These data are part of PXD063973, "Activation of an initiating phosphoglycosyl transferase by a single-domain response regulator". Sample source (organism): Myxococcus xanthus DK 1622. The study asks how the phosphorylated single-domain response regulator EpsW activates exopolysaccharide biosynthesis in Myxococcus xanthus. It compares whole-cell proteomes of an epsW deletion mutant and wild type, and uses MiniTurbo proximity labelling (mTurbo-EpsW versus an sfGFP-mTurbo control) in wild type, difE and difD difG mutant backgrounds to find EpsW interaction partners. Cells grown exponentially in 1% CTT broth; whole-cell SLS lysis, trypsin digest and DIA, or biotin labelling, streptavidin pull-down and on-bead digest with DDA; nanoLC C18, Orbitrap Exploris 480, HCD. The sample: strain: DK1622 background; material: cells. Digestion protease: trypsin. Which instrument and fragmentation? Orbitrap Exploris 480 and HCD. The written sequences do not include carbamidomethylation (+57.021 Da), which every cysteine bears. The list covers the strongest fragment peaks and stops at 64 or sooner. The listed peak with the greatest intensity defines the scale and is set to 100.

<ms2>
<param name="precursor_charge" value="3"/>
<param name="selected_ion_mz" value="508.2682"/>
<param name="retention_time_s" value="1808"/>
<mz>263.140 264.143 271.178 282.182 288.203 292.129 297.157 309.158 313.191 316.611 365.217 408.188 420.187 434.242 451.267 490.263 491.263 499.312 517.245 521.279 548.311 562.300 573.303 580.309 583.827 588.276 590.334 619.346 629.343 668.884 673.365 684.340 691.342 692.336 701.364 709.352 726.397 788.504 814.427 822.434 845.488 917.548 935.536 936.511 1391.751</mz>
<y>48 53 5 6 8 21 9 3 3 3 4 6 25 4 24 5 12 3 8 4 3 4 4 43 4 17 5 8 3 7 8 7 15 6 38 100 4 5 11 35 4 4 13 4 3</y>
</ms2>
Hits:
  YQQPALIEEYIR [0.99]
Chemical formula: C70H107N17O21 | Precursor mass error: +0.0 ppm | Intensity explained: 63% | Bond coverage: 9 of 11 | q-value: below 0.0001 | From protein: D-alanine-D-alanine ligase family protein (MXAN_4097, Q1D4Z8) | Observed mass: 1521.783 Da
Ion assignments: [(288.203, "y2"), (451.267, "y3"), (580.309, "y4"), (709.352, "y5"), (822.434, "y6"), (292.129, "b2"), (420.187, "b3"), (517.245, "b4"), (588.276, "b5"), (701.364, "b6"), (271.178, "y2-NH3"), (434.242, "y3-NH3"), (562.300, "y4-H2O"), (691.342, "y5-H2O"), (692.336, "y5-NH3"), (684.340, "b6-NH3"), (673.365, "a6"), (282.182, "internal-PAL"), (297.157, "internal-QPA")]